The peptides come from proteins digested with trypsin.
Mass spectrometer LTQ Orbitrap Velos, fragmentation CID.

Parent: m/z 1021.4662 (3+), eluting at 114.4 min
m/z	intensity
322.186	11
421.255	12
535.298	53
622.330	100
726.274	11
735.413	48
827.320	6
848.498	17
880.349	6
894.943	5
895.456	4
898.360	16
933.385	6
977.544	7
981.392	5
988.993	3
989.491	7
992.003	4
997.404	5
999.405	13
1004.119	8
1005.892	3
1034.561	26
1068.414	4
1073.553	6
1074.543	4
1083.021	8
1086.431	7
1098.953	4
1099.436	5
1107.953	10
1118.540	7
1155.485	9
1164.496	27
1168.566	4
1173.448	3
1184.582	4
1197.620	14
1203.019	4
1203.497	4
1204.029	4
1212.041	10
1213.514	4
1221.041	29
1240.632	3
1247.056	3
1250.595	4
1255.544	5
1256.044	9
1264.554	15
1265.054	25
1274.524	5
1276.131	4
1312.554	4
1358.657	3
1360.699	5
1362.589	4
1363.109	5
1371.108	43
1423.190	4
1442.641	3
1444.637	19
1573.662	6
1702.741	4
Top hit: Q[Deamidated]MSTNYTATSSTGLQ[Deamidated]EYYGEILSNVFR
Confidence: likely
Alternatives: QMSTN[Deamidated]YTATSSTGLQ[Deamidated]EYYGEILSNVFR - unlikely
Precursor neutral mass: 3061.377 Da
Labelled peaks, taking the likeliest candidate: 322.19 is y2, 421.26 is y3, 535.30 is y4, 622.33 is y5, 726.27 is b6, 735.41 is y6, 827.32 is b7, 848.50 is y7, 880.35 is b8-H2O, 894.94 is y15^2, 898.36 is b8, 977.54 is y8, 981.39 is b9-H2O, 988.99 is y17^2, 989.49 is y17^2 isotope, 999.41 is b9, 1034.56 is y9, 1083.02 is y19^2, 1086.43 is b10, 1118.54 is y20^2, 1197.62 is y10, 1250.60 is y22^2, 1274.52 is b12, 1360.70 is y11, 1444.64 is b14, 1573.66 is b15